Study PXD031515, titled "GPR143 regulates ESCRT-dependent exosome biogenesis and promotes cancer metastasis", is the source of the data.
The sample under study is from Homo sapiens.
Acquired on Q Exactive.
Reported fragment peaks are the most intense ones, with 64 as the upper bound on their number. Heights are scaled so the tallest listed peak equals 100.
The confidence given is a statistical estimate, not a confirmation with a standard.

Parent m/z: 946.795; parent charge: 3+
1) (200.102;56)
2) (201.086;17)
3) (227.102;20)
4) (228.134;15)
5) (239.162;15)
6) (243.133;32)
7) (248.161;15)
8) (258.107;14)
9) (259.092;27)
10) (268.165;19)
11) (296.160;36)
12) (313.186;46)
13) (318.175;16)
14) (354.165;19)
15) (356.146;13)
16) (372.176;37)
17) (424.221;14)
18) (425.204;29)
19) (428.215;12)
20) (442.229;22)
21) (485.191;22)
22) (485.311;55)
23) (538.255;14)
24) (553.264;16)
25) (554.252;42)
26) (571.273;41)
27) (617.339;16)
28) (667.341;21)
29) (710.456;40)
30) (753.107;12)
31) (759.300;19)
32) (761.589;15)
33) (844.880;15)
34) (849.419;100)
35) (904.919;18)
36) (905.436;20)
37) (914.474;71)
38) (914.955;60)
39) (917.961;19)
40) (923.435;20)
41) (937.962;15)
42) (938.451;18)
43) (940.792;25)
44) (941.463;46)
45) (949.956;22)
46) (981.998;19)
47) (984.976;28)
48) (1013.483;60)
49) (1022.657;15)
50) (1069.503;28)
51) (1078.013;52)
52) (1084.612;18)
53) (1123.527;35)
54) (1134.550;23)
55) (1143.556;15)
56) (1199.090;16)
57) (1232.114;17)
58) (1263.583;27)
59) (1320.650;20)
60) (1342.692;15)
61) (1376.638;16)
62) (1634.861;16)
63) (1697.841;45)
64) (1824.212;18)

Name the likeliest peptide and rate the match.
{"QAIEELEGAAEPEEEEAVGM[+15.9949]PKPLQK": "99%"}

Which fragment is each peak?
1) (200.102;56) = b2
2) (201.086;17) = internal AE
3) (227.102;20) = internal EP
4) (228.134;15) = internal AVG
5) (239.162;15) = none
6) (243.133;32) = internal IE
7) (248.161;15) = none
8) (258.107;14) = internal EGA
9) (259.092;27) = internal EE
10) (268.165;19) = none
11) (296.160;36) = b3-17
12) (313.186;46) = b3
13) (318.175;16) = none
14) (354.165;19) = internal IEE-18
15) (356.146;13) = internal EPE
16) (372.176;37) = internal IEE
17) (424.221;14) = b4-18
18) (425.204;29) = b4-17
19) (428.215;12) = none
20) (442.229;22) = b4
21) (485.191;22) = internal EPEE
22) (485.311;55) = y4
23) (538.255;14) = none
24) (553.264;16) = b5-18
25) (554.252;42) = b5-17
26) (571.273;41) = b5
27) (617.339;16) = none
28) (667.341;21) = b6-17
29) (710.456;40) = y6
30) (753.107;12) = none
31) (759.300;19) = none
32) (761.589;15) = none
33) (844.880;15) = none
34) (849.419;100) = y15^2+
35) (904.919;18) = y16-18^2+
36) (905.436;20) = y16-17^2+
37) (914.474;71) = none
38) (914.955;60) = none
39) (917.961;19) = none
40) (923.435;20) = b9-18
41) (937.962;15) = none
42) (938.451;18) = none
43) (940.792;25) = p-18^3+
44) (941.463;46) = b9
45) (949.956;22) = none
46) (981.998;19) = none
47) (984.976;28) = y18^2+
48) (1013.483;60) = y19^2+
49) (1022.657;15) = none
50) (1069.503;28) = y20-17^2+
51) (1078.013;52) = y20^2+
52) (1084.612;18) = y10
53) (1123.527;35) = b11-18
54) (1134.550;23) = y21^2+
55) (1143.556;15) = none
56) (1199.090;16) = y22^2+
57) (1232.114;17) = none
58) (1263.583;27) = y23^2+
59) (1320.650;20) = none
60) (1342.692;15) = y12
61) (1376.638;16) = none
62) (1634.861;16) = none
63) (1697.841;45) = y15
64) (1824.212;18) = none

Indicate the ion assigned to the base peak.
Ion y15^2+ is the peak at m/z 849.419: the last 15 residues (PEEEEAVGMPKPLQK), charge 2+.

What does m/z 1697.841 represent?
m/z 1697.841 is due to y15, that is, the last 15 residues (PEEEEAVGMPKPLQK), charge 1+.